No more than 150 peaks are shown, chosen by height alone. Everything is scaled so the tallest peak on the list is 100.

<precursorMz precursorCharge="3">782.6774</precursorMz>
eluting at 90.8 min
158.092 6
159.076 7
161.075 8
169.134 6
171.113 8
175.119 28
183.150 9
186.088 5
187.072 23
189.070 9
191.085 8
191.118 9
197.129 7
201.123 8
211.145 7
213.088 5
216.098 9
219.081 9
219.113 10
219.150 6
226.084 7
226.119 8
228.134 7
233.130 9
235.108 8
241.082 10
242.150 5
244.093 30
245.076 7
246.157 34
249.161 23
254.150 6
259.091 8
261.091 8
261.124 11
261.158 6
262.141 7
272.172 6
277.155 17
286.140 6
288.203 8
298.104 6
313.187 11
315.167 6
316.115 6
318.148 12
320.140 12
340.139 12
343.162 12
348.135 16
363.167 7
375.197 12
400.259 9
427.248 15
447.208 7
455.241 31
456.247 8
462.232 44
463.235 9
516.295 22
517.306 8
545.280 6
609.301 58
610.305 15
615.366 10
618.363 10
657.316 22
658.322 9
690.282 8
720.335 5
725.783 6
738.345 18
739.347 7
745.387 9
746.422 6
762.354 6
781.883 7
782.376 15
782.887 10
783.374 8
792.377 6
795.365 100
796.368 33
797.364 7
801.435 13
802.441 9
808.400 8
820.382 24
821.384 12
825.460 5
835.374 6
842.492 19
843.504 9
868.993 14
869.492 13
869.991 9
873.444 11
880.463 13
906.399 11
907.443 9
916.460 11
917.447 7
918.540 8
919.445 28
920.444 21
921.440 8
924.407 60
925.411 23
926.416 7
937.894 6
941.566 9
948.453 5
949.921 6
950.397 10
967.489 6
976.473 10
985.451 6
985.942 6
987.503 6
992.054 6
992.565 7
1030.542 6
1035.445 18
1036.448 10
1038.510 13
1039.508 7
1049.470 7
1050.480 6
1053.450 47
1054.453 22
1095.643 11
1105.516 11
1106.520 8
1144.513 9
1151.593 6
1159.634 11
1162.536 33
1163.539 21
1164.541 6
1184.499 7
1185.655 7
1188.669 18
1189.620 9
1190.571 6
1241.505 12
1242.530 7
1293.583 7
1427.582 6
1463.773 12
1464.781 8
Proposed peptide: SFVHWYVGEGMEEGEFSEAR (99%)
Modifications: none | Elemental formula: C105H144N26O34S | Precursor mass error: +1.9 ppm | Explained intensity: 53% | Neutral mass: 2345.010 Da | Order not fixed by the main ion series: S1-F2, V3-W5
Matched peaks: y7 (795.365), y8 (924.407), y5 (609.301), y9 (1053.450), y4 (462.232), y2 (246.157), y7 iso1 (796.368), b10 (1162.536), GEG internal (244.093), y1 (175.119), b7 (919.445), b6 (820.382), GE internal (187.072), y8 iso1 (925.411), y9 iso1 (1054.453), b5 (657.316), b7 iso1 (920.444), b10 iso1 (1163.539), y9-H2O (1035.445), y6 (738.345), y5 iso1 (610.305), y3 (375.197), b6 iso1 (821.384), VGEG internal (343.162), y11 (1241.505), b9 (1105.516), y8-H2O (906.399), EE-H2O internal (241.082), b8 (976.473), y9-H2O iso1 (1036.448), GM internal (189.070), b5 iso1 (658.322), b10-H2O (1144.513), y4 iso1 (463.235), b2 (235.108), b9 iso1 (1106.520), ME internal (261.091), b7 iso2 (921.440), GM-CO internal (161.075), EE internal (259.091), GEG-H2O internal (226.084), b11 (1293.583), y10 (1184.499), GE-CO internal (159.076), y7 iso2 (797.364), y8 iso2 (926.416), y6 iso1 (739.347), EEG-H2O internal (298.104), b10 iso2 (1164.541), y13 (1427.582), VGE internal (286.140), EEG internal (316.115), y1-NH3 (158.092), y6-H2O (720.335)

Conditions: Enzyme used for proteolysis: trypsin. Run on Q Exactive.